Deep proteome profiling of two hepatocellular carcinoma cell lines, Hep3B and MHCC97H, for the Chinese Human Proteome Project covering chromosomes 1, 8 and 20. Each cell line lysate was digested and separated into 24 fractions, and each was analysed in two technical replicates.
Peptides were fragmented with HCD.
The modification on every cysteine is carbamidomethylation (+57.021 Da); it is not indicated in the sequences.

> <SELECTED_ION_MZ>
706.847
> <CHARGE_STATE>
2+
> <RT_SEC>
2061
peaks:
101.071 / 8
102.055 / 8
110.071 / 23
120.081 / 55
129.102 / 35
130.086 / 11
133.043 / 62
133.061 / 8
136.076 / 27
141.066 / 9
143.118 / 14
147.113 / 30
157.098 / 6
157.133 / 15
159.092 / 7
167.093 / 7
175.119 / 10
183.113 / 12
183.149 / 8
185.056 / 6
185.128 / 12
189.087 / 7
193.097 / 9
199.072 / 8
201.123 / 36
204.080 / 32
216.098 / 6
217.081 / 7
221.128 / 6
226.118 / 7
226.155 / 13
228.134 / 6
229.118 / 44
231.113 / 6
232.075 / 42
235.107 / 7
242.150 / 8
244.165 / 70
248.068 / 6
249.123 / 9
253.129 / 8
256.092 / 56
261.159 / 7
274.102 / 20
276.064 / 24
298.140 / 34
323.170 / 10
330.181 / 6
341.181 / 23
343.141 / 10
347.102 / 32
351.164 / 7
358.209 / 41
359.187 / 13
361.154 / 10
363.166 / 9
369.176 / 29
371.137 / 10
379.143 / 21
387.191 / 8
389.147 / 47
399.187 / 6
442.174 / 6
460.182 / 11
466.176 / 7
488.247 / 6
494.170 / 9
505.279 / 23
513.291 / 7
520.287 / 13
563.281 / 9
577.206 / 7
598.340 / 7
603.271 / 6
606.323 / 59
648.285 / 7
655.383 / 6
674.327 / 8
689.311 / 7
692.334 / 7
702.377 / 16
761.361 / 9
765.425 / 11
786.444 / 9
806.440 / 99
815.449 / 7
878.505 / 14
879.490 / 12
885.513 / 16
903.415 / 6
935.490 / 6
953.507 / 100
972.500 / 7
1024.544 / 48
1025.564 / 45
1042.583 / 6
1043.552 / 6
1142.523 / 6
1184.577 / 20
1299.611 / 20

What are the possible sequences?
{"IDCAFTVTFNPK": "very high, 99%"}

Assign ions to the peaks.
immonium F at 120.08 | y1-H2O at 129.10 | y1-NH3 at 130.09 | immonium C(cam) at 133.04 | y1 at 147.11 | a2 at 201.12 | int(CA-CO) at 204.08 | int(FT-CO) at 221.13 | y2-H2O at 226.16 | b2 at 229.12 | int(FT-H2O) at 231.11 | int(CA) at 232.08 | y2 at 244.17 | int(DC-CO) at 248.07 | int(FT) at 249.12 | int(DC) at 276.06 | y3-NH3 at 341.18 | int(DCA) at 347.10 | y3 at 358.21 | a3 at 361.15 | int(TFN) at 363.17 | b3-H2O at 371.14 | int(CAF) at 379.14 | b3 at 389.15 | b4-H2O at 442.17 | b4 at 460.18 | y4-NH3 at 488.25 | int(DCAF) at 494.17 | y4 at 505.28 | y5 at 606.32 | y7 at 806.44 | y8-H2O at 935.49 | y8 at 953.51 | y9 at 1024.54 | y10 at 1184.58 | y11 at 1299.61

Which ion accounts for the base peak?
Peak at m/z 953.507, assigned y8: the last 8 residues (FTVTFNPK), charge 1+.

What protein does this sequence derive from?
Methionine aminopeptidase 2 (METAP2, P50579), residues 261 to 272.

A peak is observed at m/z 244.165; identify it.
The ion observed at m/z 244.165 is y2. It represents the last 2 residues (PK), charge 1+.